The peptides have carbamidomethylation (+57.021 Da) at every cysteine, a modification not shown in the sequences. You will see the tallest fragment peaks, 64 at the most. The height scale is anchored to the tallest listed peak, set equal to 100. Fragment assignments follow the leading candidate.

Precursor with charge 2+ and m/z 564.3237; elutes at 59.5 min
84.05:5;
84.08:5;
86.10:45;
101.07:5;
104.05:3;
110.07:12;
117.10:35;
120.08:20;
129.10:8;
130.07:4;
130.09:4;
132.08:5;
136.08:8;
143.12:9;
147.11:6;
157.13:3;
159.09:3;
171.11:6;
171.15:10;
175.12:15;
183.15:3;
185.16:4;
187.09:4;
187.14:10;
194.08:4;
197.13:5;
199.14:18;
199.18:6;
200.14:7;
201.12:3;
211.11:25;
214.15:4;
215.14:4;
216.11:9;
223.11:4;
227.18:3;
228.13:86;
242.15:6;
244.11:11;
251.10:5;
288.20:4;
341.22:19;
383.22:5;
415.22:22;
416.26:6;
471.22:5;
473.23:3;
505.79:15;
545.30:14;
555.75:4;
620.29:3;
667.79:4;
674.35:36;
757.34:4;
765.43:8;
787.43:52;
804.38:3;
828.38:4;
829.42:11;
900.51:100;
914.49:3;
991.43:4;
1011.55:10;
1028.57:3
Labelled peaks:
175.12	y1 +R
288.20	y2 +L
416.26	y3 +Q
545.30	y4 +E
674.35	y5 +E
787.43	y6 +L
900.51	y7 +L
1028.57	y8 +Q
228.13	b2 +VQ
341.22	b3 +L
1011.55	y8-NH3
505.79	y8-H2O^2+
211.11	b2-NH3
200.14	a2
199.18	internal LL-CO
214.15	internal QL-CO
227.18	internal LL
242.15	internal QL
84.05	Imm-E-H2O
86.10	Imm-L/I
101.07	Imm-Q
Possible identities:
- VQLLEEQLR, probability 0.99
Mass error: -1.6 ppm
Share of listed intensity explained: 60%
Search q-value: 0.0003
Observed mass: 1126.633 Da
Residues the ladder does not order: none

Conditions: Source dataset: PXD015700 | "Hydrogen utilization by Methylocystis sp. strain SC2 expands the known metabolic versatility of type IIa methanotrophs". The sample material stems from Methylocystis hydrogenophila. Sample conditions: strain: SC2; material: cells. Proteins were subjected to digestion with trypsin. Measurements were performed with Q Exactive as the instrument.